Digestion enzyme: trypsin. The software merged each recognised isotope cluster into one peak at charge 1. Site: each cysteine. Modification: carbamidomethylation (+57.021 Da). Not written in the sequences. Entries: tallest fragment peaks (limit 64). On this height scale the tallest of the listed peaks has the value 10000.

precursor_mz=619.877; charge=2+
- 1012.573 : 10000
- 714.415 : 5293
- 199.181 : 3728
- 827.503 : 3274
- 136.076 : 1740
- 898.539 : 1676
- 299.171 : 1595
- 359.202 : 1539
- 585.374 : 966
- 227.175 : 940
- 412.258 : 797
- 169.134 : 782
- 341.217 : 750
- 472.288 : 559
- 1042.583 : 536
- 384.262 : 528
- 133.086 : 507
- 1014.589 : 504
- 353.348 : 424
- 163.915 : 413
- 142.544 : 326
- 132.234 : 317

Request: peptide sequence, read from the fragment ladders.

Given a precursor m/z of 619.877 and a charge of 2+, the neutral mass equals 1237.739 Da.

y ladder from the C-terminus, baseline water + proton = 19.018:
y(n) 359.202: +340.184 = unidentified residues
y(n) 472.288: +113.086 = L/I
y(n) 585.374: +113.086 = L/I
y(n) 714.415: +129.041 = E
y(n) 827.503: +113.088 = L/I
y(n) 898.539: +71.036 = A
y(n) 1012.573: +114.034 = N
MH+ minus the last y ion: 226.17 = maybe L/I + L/I

Series: b; read from: N-terminus; start: a proton (1.007):
b2 227.175: +226.168 = maybe L/I + L/I
b3 341.217: +114.042 = N
b4 412.258: +71.041 = A

Reading, N- to C-terminus: (226.168 Da)NALELL(340.184 Da) (unresolved stretches are given as masses). Mass does not tell L from I, so L stands for either.

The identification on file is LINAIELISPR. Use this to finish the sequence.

226.168 Da is LI, whose residues add up to 226.168.
340.184 Da is SPR, whose residues add up to 340.186.
The whole peptide comes to 1237.739 Da, against 1237.739 measured.

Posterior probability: 99%
Annotation:
* 199.18 = a2
* 227.18 = b2
* 299.17 = internal INA
* 341.22 = b3
* 359.20 = y3
* 384.26 = a4
* 412.26 = b4
* 472.29 = y4
* 585.37 = y5
* 714.42 = y6
* 827.50 = y7
* 898.54 = y8
* 1012.57 = y9